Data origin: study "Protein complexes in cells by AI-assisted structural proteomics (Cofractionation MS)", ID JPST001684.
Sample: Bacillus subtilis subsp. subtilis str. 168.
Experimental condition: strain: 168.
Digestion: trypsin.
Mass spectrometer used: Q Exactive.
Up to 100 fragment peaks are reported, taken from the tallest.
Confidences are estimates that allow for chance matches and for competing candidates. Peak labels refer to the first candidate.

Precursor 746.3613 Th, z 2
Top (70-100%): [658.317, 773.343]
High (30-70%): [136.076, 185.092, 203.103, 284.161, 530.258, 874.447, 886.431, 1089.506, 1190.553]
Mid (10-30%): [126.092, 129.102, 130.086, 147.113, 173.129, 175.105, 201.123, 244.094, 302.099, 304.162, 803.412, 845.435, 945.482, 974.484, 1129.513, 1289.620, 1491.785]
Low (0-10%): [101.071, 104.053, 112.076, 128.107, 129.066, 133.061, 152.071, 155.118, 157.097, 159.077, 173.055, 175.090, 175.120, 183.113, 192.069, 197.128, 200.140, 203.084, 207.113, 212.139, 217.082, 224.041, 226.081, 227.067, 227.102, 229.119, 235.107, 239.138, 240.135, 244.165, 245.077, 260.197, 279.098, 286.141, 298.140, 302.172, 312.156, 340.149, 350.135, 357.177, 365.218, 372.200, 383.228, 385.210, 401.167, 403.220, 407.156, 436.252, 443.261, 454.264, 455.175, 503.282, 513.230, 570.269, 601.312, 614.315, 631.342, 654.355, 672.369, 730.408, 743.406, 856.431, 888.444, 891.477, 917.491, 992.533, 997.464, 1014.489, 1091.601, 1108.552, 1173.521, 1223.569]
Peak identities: y1 = 147.113, y2 = 260.197, y4 = 503.282, y5 = 631.342, y6 = 730.408, y7 = 845.435, y8 = 974.484, y9 = 1089.506, y10 = 1190.553, y11 = 1289.620, b2 = 203.103, b3 = 302.172, b4 = 403.220, y1-H2O = 129.102, y1-NH3 = 130.086, y5-NH3 = 614.315, y10-NH3 = 1173.521, b2-H2O = 185.092, b3-H2O = 284.161, b4-H2O = 385.210, a2 = 175.105, int(NEL) = 357.177, Q immonium = 101.071
ID: TTVTDEDVQNELK - confident, 99%
Modifications: none
Error: -1.3 ppm
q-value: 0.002
Peptide ends: one end was not made by the enzyme
Stretches of unproven order: N10-E11